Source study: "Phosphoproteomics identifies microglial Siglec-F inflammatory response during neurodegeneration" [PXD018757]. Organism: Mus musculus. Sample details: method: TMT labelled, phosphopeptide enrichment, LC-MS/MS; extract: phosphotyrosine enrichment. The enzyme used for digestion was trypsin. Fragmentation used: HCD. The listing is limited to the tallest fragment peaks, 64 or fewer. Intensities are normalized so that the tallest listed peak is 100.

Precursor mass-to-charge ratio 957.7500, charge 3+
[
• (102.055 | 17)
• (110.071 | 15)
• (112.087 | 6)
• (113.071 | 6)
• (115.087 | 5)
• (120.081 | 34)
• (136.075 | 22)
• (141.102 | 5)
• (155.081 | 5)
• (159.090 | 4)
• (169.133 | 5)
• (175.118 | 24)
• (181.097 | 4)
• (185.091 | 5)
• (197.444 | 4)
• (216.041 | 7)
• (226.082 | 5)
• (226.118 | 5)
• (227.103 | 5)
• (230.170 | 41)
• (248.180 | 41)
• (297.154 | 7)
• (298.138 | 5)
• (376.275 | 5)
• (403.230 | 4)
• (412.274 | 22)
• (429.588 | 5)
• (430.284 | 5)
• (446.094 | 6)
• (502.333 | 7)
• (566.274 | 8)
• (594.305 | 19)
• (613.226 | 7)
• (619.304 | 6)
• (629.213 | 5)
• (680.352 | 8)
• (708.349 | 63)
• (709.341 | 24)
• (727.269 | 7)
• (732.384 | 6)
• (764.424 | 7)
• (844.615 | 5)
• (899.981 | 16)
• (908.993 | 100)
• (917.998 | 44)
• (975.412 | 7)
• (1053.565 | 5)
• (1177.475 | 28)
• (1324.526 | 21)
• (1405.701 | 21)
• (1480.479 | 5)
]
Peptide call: (tmt)-SYNNPPC(cam)EENLFSDY(ph)ISEVER
Est. probability: 90%
PTMs: a TMT 6/10/11-plex tag on the N-terminus, carbamidomethylation on C7 and phosphorylation on Y15; Formula: C118[13C]4H181N29[15N]O46PS; Monoisotopic mass: 2870.2309 Da; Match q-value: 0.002; Source protein: Glutamate receptor ionotropic, NMDA 2B (Grin2b, Q01097); Residues: 948-968; Taxon: Mus musculus; Neutral mass: 2870.228 Da; Order not fixed by the main ion series: S1-N3, P5-L11, S13-D14, S17-E18, V19-E20
Identified fragments:
[
• (102.055 | 17) (imm. E)
• (110.071 | 15) (?)
• (112.087 | 6) (imm. R-NH3)
• (113.071 | 6) (?)
• (115.087 | 5) (?)
• (120.081 | 34) (imm. F)
• (136.075 | 22) (imm. Y)
• (141.102 | 5) (?)
• (155.081 | 5) (?)
• (159.090 | 4) (?)
• (169.133 | 5) (?)
• (175.118 | 24) (y1+)
• (181.097 | 4) (?)
• (185.091 | 5) (?)
• (197.444 | 4) (?)
• (216.041 | 7) (imm. Y(ph))
• (226.082 | 5) (?)
• (226.118 | 5) (?)
• (227.103 | 5) (?)
• (230.170 | 41) (whole tag)
• (248.180 | 41) (?)
• (297.154 | 7) (?)
• (298.138 | 5) (?)
• (376.275 | 5) (?)
• (403.230 | 4) (y3+)
• (412.274 | 22) (?)
• (429.588 | 5) (?)
• (430.284 | 5) (?)
• (446.094 | 6) (internal SDY(ph))
• (502.333 | 7) (?)
• (566.274 | 8) (?)
• (594.305 | 19) (b3+)
• (613.226 | 7) (internal PPC(cam)EE)
• (619.304 | 6) (y5+)
• (629.213 | 5) (?)
• (680.352 | 8) (a4+)
• (708.349 | 63) (b4+)
• (709.341 | 24) (?)
• (727.269 | 7) (internal PPC(cam)EEN)
• (732.384 | 6) (y6+)
• (764.424 | 7) (?)
• (844.615 | 5) (?)
• (899.981 | 16) (?)
• (908.993 | 100) (?)
• (917.998 | 44) (?)
• (975.412 | 7) (y7+)
• (1053.565 | 5) (?)
• (1177.475 | 28) (y9+)
• (1324.526 | 21) (y10+)
• (1405.701 | 21) (?)
• (1480.479 | 5) (?)
]